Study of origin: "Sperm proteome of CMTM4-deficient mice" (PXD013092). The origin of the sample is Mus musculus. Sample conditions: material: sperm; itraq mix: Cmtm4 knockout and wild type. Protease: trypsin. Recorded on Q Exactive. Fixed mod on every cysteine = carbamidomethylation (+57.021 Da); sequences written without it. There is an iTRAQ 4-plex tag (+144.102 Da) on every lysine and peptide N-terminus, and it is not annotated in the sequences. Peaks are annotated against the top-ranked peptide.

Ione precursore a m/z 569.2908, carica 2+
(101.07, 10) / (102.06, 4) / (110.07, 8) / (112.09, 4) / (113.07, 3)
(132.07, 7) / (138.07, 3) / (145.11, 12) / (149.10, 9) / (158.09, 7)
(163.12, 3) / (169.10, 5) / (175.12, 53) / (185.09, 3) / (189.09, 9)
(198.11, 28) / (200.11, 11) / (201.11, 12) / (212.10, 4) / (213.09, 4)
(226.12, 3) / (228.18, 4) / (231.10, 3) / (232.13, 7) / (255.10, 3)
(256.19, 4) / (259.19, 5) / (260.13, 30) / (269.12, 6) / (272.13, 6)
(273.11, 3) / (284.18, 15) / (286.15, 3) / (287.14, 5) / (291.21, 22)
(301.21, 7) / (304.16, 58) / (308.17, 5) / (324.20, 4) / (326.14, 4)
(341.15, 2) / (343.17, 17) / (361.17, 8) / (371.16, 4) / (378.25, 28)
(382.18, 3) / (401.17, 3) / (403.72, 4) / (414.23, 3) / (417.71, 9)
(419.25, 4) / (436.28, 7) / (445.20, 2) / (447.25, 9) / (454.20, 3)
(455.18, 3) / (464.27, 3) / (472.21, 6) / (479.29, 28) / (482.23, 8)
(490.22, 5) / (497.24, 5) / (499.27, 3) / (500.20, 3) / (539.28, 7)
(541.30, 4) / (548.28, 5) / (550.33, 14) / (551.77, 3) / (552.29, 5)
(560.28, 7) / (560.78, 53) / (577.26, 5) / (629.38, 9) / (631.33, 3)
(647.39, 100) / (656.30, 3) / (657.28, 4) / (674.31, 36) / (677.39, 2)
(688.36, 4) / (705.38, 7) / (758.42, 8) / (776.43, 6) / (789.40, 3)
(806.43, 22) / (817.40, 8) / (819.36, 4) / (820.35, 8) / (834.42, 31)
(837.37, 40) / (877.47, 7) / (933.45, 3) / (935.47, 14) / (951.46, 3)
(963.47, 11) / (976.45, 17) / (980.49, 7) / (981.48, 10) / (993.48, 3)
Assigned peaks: 175.12 is y(1) +R | 304.16 is y(2) +E | 490.22 is y(4) +GE | 577.26 is y(5) +S | 674.31 is y(6) +P | 837.37 is y(7) +Y | 301.21 is b(1) +R | 464.27 is b(2) +Y | 705.38 is b(5) +PSG | 834.42 is b(6) +E | 417.71 is b(6)^2 | 963.47 is b(7) +E | 482.23 is b(7)^2 | 158.09 is y(1)-NH3 | 286.15 is y(2)-H2O | 287.14 is y(2)-NH3 | 656.30 is y(6)-H2O | 657.28 is y(6)-NH3 | 819.36 is y(7)-H2O | 820.35 is y(7)-NH3 | 447.25 is b(2)-NH3 | 631.33 is b(4)-NH3 | 688.36 is b(5)-NH3 | 817.40 is b(6)-NH3 | 436.28 is a(2) | 677.39 is a(5) | 806.43 is a(6) | 935.47 is a(7) | 560.28 is prec-H2O^2 | 560.78 is prec-NH3^2 | 371.16 is internal PSGE | 500.20 is internal PSGEE | 102.06 is E immonium | 112.09 is R-NH3 immonium | 145.11 is cleaved tag
Peptide call: RYPSGEER
Reliability: high
Molecular formula: C45[13C]3H76N15[15N]O16 | Calculated mass: 1136.5696 Da | Mass error: -2.3 ppm | Intensity explained: 44% | Cleavages seen: 7 of 7 | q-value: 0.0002 | Protein: NADH dehydrogenase [ubiquinone] iron-sulfur protein 8, mitochondrial (Ndufs8, Q8K3J1) | Location: 105-112 | Organism: Mus musculus | Residues the ladder does not order: none